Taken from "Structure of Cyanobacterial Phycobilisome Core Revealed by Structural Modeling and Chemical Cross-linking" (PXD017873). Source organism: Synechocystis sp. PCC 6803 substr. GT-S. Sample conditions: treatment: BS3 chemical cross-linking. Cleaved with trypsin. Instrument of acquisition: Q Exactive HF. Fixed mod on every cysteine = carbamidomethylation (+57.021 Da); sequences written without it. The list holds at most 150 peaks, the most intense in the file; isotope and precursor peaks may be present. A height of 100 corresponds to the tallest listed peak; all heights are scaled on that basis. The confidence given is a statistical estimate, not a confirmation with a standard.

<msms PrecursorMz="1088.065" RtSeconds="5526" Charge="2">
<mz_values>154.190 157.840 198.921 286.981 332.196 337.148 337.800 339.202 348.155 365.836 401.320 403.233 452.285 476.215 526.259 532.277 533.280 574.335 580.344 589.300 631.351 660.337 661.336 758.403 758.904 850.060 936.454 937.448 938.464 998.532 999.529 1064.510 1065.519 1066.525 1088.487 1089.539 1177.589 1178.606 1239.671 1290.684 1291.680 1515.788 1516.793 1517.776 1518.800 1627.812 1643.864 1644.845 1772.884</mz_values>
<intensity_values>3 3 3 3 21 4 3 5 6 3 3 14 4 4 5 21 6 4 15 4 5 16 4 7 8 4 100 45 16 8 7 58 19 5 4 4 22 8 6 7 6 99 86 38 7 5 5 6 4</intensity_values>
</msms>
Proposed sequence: unknown
Precursor neutral mass: 2174.115 Da